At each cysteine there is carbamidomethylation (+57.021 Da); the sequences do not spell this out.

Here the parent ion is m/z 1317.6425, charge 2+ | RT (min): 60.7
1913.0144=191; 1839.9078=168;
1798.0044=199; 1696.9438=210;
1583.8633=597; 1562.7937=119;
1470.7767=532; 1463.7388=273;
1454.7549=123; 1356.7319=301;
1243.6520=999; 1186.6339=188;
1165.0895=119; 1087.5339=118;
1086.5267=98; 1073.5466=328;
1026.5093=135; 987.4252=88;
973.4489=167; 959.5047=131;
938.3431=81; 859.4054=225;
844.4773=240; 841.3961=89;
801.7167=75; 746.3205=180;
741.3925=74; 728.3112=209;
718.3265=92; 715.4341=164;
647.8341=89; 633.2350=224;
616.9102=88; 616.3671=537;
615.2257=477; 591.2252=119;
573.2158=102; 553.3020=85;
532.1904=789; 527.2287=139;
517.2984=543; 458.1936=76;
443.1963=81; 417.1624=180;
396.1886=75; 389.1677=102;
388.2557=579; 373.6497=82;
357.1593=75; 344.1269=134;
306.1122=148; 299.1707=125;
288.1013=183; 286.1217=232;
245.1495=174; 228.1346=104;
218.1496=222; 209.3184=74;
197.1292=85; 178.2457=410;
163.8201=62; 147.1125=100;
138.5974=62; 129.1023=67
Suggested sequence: ASM[+15.9949]PGMMDTILNLGLNDEVVEGLAK, 99%
Mods: oxidation on M3 | Formula: C111H188N28O39S3 | Calculated mass: 2633.2751 Da | Intensity explained: 66% | Observed mass: 2633.270 Da
Matched peaks:
y1: 147.1125
y2: 218.1496
y4: 388.2557
y5: 517.2984
y6: 616.3671
y7: 715.4341
y8: 844.4773
y9: 959.5047
y10: 1073.5466
y11: 1186.6339
y12: 1243.6520
y13: 1356.7319
y14: 1470.7767
y15: 1583.8633
y16: 1696.9438
y17: 1798.0044
y18: 1913.0144
y22++: 1165.0895
b3: 306.1122
b6: 591.2252
b9: 938.3431
y1-H2O: 129.1023
b3-H2O: 288.1013
b5-CH4SO: 396.1886
b6-CH4SO: 527.2287
b6-H2O: 573.2158
b10-CH4SO: 987.4252
LN internal: 228.1346
PGM internal: 286.1217
PGMM internal: 417.1624
PGMMD internal: 532.1904
PGMMDT internal: 633.2350

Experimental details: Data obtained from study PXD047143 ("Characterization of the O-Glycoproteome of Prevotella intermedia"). Sample organism: Prevotella intermedia ATCC 25611 = DSM 20706. Sample conditions: strain: ATCC 25611. Enzyme used for proteolysis: trypsin. Mass spectrometer: Orbitrap Fusion Lumos.